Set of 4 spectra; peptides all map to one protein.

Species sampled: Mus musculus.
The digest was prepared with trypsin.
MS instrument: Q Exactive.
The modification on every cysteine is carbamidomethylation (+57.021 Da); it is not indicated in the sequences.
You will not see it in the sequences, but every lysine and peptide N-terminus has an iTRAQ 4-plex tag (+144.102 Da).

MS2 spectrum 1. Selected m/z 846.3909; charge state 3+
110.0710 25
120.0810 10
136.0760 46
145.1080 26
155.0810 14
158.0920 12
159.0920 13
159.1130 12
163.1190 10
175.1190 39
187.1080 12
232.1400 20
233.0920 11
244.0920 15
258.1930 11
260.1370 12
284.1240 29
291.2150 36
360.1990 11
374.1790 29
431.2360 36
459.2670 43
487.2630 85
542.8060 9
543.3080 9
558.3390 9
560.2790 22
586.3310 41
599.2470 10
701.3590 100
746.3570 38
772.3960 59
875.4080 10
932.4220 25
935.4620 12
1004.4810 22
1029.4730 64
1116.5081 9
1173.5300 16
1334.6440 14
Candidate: DNLVDAYSVDQGSPGEWEAQGR
Probability correct: 0.99
Assignments:
110.0710 25 unassigned
120.0810 10 unassigned
136.0760 46 imm. Y
145.1080 26 intact tag
155.0810 14 internal PG
158.0920 12 y1-NH3
159.0920 13 imm. W
159.1130 12 internal SV-CO
163.1190 10 unassigned
175.1190 39 y1
187.1080 12 internal SV
232.1400 20 y2
233.0920 11 unassigned
244.0920 15 internal DQ
258.1930 11 unassigned
260.1370 12 b1
284.1240 29 internal PGE
291.2150 36 unassigned
360.1990 11 y3
374.1790 29 b2
431.2360 36 y4
459.2670 43 a3
487.2630 85 b3
542.8060 9 unassigned
543.3080 9 unassigned
558.3390 9 a4
560.2790 22 y5
586.3310 41 b4
599.2470 10 internal PGEWE
701.3590 100 b5
746.3570 38 y6
772.3960 59 b6
875.4080 10 y7
932.4220 25 y8
935.4620 12 b7
1004.4810 22 b8-H2O
1029.4730 64 y9
1116.5081 9 y10
1173.5300 16 y11
1334.6440 14 unassigned

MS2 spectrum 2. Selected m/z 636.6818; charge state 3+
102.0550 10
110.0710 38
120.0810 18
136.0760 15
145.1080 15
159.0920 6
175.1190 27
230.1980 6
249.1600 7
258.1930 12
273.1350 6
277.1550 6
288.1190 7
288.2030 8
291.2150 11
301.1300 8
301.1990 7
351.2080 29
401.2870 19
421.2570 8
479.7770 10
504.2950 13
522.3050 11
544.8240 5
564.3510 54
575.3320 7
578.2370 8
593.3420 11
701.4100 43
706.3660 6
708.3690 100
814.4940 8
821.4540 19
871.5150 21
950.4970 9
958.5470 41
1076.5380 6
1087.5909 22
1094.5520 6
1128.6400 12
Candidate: LYTADLESGLHYLLR
Probability correct: 0.99
Assignments:
102.0550 10 imm. E
110.0710 38 imm. H
120.0810 18 unassigned
136.0760 15 imm. Y
145.1080 15 intact tag
159.0920 6 unassigned
175.1190 27 y1
230.1980 6 a1
249.1600 7 internal YL-CO
258.1930 12 b1
273.1350 6 internal HY-CO
277.1550 6 internal YL
288.1190 7 internal TAD
288.2030 8 y2
291.2150 11 unassigned
301.1300 8 internal HY
301.1990 7 unassigned
351.2080 29 y5++
401.2870 19 y3
421.2570 8 b2
479.7770 10 y8++
504.2950 13 b3-H2O
522.3050 11 b3
544.8240 5 unassigned
564.3510 54 y4
575.3320 7 b4-H2O
578.2370 8 unassigned
593.3420 11 b4
701.4100 43 y5
706.3660 6 unassigned
708.3690 100 b5
814.4940 8 y6
821.4540 19 b6
871.5150 21 y7
950.4970 9 b7
958.5470 41 y8
1076.5380 6 b9-H2O
1087.5909 22 y9
1094.5520 6 b9
1128.6400 12 unassigned

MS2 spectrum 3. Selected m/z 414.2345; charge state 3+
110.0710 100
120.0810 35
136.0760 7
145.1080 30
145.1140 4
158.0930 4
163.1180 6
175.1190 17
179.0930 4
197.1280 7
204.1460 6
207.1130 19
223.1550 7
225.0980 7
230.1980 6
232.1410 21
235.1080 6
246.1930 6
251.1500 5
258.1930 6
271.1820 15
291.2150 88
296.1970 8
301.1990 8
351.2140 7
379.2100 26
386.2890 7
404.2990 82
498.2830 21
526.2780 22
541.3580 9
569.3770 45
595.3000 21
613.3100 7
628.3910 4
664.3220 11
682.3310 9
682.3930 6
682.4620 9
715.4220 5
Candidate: SFFSSHLK
Probability correct: 0.99
Assignments:
110.0710 100 imm. H
120.0810 35 imm. F
136.0760 7 unassigned
145.1080 30 intact tag
145.1140 4 unassigned
158.0930 4 unassigned
163.1180 6 unassigned
175.1190 17 unassigned
179.0930 4 unassigned
197.1280 7 unassigned
204.1460 6 a1
207.1130 19 internal FS-CO
223.1550 7 internal HL-CO
225.0980 7 internal SH
230.1980 6 unassigned
232.1410 21 b1
235.1080 6 internal FS
246.1930 6 unassigned
251.1500 5 internal HL
258.1930 6 unassigned
271.1820 15 y3++
291.2150 88 y1
296.1970 8 unassigned
301.1990 8 unassigned
351.2140 7 a2
379.2100 26 b2
386.2890 7 y2-H2O
404.2990 82 y2
498.2830 21 a3
526.2780 22 b3
541.3580 9 y3
569.3770 45 unassigned
595.3000 21 b4-H2O
613.3100 7 b4
628.3910 4 y4
664.3220 11 unassigned
682.3310 9 b5-H2O
682.3930 6 unassigned
682.4620 9 unassigned
715.4220 5 y5

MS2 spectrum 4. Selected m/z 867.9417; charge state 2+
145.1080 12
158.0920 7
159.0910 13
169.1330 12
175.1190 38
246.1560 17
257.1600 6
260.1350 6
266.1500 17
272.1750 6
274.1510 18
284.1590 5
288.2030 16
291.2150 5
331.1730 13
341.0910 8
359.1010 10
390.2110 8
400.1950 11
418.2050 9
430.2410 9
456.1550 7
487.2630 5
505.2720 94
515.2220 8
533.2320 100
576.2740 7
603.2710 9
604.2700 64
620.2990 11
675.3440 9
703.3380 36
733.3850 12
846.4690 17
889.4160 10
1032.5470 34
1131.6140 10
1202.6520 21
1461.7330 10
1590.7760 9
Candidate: EGSDAVWLLDSGSVR
Probability correct: 0.99
Assignments:
145.1080 12 intact tag
158.0920 7 y1-NH3
159.0910 13 imm. W
169.1330 12 unassigned
175.1190 38 y1
246.1560 17 a1
257.1600 6 y2-NH3
260.1350 6 unassigned
266.1500 17 unassigned
272.1750 6 unassigned
274.1510 18 b1
284.1590 5 unassigned
288.2030 16 unassigned
291.2150 5 unassigned
331.1730 13 b2
341.0910 8 unassigned
359.1010 10 unassigned
390.2110 8 a3
400.1950 11 b3-H2O
418.2050 9 b3
430.2410 9 unassigned
456.1550 7 unassigned
487.2630 5 y5-H2O
505.2720 94 y5
515.2220 8 b4-H2O
533.2320 100 b4
576.2740 7 a5
603.2710 9 y6-NH3
604.2700 64 b5
620.2990 11 y6
675.3440 9 a6
703.3380 36 b6
733.3850 12 y7
846.4690 17 y8
889.4160 10 b7
1032.5470 34 y9
1131.6140 10 y10
1202.6520 21 y11
1461.7330 10 y14
1590.7760 9 unassigned

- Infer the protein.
  Sulfhydryl oxidase 2 (Qsox2, Q3TMX7).

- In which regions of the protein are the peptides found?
  EGSDAVWLLDSGSVR (52-66), SFFSSHLK (274-281), LYTADLESGLHYLLR (316-330), DNLVDAYSVDQGSPGEWEAQGR (559-580).

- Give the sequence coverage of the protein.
  60 of 692 residues, which is 9%.